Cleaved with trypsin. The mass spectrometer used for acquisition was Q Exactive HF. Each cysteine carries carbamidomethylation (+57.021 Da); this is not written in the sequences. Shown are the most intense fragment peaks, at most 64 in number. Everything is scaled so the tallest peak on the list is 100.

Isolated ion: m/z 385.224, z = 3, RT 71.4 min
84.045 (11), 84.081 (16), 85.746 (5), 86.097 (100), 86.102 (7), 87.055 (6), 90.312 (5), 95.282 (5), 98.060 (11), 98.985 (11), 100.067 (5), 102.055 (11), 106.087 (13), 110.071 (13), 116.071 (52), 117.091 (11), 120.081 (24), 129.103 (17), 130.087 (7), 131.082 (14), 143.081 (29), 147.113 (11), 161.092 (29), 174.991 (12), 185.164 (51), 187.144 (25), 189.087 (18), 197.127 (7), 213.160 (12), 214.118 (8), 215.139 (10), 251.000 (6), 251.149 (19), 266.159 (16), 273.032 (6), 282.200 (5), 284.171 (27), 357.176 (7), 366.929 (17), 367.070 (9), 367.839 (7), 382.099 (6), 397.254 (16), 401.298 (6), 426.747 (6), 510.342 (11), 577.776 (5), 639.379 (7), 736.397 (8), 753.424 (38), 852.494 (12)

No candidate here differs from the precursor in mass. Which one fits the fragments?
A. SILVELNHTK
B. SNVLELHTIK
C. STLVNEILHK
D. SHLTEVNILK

C
Matched b and y fragment ions: 1 for A, 1 for B, 9 for C and 2 for D.

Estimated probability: 99%
Assigned peaks: Imm-E-H2O 84.045, Imm-K-NH3 84.081, Imm-L/I 86.097, Imm-N 87.055, Imm-E 102.055, Imm-H 110.071, y1-H2O 129.103, y1-NH3 130.087, y1 147.113, a2 161.092, b2 189.087, y2-H2O 266.159, y2 284.171, int. NEI 357.176, y3 397.254, y7^2 426.747, y4 510.342, y5 639.379, y6-NH3 736.397, y6 753.424, y7 852.494